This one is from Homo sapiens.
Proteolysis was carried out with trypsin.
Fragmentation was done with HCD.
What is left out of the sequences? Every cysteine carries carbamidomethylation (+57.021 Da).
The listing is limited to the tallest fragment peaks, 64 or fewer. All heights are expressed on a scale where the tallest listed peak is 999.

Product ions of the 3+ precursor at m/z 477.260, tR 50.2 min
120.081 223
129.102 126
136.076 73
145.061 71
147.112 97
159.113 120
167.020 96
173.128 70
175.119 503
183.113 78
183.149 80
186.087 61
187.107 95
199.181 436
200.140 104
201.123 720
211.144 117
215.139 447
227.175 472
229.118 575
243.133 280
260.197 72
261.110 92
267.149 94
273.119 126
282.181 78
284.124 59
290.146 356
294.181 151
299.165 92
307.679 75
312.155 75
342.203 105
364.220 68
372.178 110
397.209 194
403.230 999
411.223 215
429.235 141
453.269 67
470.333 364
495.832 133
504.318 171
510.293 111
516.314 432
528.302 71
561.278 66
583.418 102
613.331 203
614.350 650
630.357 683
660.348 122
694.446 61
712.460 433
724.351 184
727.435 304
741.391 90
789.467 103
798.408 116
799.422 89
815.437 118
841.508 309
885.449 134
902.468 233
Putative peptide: VELSVSGQNLLDR [0.99]
Theoretical neutral mass: 1428.7573 Da
From protein: Copine-2 (CPNE2, Q96FN4)
Residues: 26-38
Observed mass: 1428.758 Da
Stretches of unproven order: V1-E2, G7-Q8
Interpreted peaks: 145.061 SG internal, 159.113 SV-28 internal, 175.119 y(1), 186.087 GQ internal, 187.107 SV internal, 199.181 LL-28 internal, 201.123 a(2), 215.139 EL-28 internal, 227.175 LL internal, 229.118 b(2), 243.133 EL internal, 273.119 y(2)-17, 290.146 y(2), 342.203 b(3), 403.230 y(3), 411.223 b(4)-18, 429.235 b(4), 510.293 b(5)-18, 516.314 y(4), 528.302 b(5), 613.331 y(5)-17, 630.357 y(5), 741.391 y(6)-17, 798.408 y(7)-17, 815.437 y(7), 885.449 y(8)-17, 902.468 y(8)